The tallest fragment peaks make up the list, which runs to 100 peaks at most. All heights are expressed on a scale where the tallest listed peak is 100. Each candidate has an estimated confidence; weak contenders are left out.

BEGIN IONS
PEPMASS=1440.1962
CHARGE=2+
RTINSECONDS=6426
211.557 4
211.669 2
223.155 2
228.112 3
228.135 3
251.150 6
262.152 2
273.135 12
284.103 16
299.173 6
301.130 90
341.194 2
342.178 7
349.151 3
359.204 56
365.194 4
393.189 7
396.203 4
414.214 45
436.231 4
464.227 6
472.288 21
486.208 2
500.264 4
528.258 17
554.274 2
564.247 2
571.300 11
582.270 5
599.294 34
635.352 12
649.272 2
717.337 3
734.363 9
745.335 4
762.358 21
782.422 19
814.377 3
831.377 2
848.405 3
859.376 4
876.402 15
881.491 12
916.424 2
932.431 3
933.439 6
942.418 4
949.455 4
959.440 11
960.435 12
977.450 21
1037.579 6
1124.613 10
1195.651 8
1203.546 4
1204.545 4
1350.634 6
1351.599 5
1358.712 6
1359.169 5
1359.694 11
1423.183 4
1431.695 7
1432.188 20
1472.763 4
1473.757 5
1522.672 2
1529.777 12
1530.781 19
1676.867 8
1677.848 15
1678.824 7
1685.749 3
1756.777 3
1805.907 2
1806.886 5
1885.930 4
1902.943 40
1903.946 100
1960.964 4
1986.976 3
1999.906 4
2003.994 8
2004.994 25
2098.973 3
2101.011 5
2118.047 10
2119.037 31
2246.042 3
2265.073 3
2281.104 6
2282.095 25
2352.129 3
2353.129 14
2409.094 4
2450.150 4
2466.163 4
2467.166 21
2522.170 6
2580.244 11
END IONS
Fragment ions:
262.152 → y2
359.204 → y3
472.288 → y4
635.352 → y5
782.422 → y6
881.491 → y7
1037.579 → y9
1124.613 → y10
1195.651 → y11
1358.712 → y12
1472.763 → y13
1529.777 → y14
1902.943 → y17
2003.994 → y18
2118.047 → y19
2281.104 → y20
2352.129 → y21
2466.163 → y22
301.130 → b2
414.214 → b3
528.258 → b4
599.294 → b5
762.358 → b6
876.402 → b7
977.450 → b8
1203.546 → b10
1204.545 → b21 2+
341.194 → y3-H2O
342.178 → y3-NH3
1885.930 → y17-NH3
1986.976 → y18-NH3
2101.011 → y19-NH3
396.203 → b3-H2O
582.270 → b5-NH3
745.335 → b6-NH3
859.376 → b7-NH3
959.440 → b8-H2O
273.135 → a2
500.264 → a4
571.300 → a5
734.363 → a6
848.405 → a7
949.455 → a8
1431.695 → prec-NH3 2+
223.155 → int. HL-CO
228.135 → int. LN
251.150 → int. HL
299.173 → int. LNA
349.151 → int. NAY
365.194 → int. HLN
436.231 → int. HLNA
960.435 → b8-H2O iso1
1432.188 → prec-NH3 2+ iso1
1473.757 → y13 iso1
1530.781 → y14 iso1
First choice: YHLNAYNTPEFGNYASGVVFYLPSR (confidence 0.99)
Modified residues: none | Formula: C135H187N33O38 | Calculated mass: 2878.3715 Da | Precursor mass error: +2.2 ppm | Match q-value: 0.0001

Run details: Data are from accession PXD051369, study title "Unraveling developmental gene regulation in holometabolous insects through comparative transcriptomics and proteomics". Organism(s): Bombyx mori. Sample details: material: whole animal; time: egg, freshly laid (white); stage: egg. Enzymatic digestion was performed using trypsin. Instrument: Orbitrap Exploris 480; fragmentation: HCD.